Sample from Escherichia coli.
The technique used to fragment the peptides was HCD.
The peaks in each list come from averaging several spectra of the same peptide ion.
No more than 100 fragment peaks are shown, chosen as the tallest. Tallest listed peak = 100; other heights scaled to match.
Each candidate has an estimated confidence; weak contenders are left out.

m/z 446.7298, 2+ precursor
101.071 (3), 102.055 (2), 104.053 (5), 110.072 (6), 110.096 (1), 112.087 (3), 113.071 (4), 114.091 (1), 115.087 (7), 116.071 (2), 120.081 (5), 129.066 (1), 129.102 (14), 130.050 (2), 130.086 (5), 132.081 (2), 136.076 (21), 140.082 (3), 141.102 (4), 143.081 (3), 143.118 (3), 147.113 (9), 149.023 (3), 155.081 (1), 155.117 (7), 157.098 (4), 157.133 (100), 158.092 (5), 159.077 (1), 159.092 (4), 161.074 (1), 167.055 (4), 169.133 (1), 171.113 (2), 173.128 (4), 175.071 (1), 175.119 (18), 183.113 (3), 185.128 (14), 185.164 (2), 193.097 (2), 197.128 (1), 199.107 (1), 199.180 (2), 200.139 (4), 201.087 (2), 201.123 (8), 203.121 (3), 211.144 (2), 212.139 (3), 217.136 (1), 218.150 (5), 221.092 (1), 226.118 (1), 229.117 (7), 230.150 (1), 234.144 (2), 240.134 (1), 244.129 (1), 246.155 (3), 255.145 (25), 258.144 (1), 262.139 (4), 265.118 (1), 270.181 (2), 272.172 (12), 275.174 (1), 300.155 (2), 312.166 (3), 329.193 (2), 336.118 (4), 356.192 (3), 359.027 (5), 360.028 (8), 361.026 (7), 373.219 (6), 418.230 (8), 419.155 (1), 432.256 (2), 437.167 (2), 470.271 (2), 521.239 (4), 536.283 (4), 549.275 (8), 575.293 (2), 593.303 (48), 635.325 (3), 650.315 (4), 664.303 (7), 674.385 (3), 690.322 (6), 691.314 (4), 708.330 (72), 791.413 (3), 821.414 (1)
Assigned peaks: 175.119 y1 +R; 272.172 y2 +P; 373.219 y3 +T; 536.283 y4 +Y; 593.303 y5 +G; 708.330 y6 +D; 821.414 y7 +I; 185.128 b2 +AI; 300.155 b3 +D; 158.092 y1-NH3; 255.145 y2-NH3; 356.192 y3-NH3; 575.293 y5-H2O; 690.322 y6-H2O; 157.133 a2; 171.113 TP-CO internal; 193.097 GY-CO internal; 199.107 TP internal; 201.123 ID-CO internal; 221.092 GY internal; 229.117 ID internal; 265.118 YT internal; 336.118 DGY internal; 437.167 DGYT internal; 112.087 imm. R-NH3; 136.076 imm. Y; 691.314 y6-H2O isotope
Plausible peptides:
  AIDGYTPR	0.99
Mods: none
Calculated mass: 891.4450 Da
Share of listed intensity explained: 62%
Protein match: Periplasmic alpha-amylase (malS, P25718)
Residues: 431-438
Protein's organism: Escherichia coli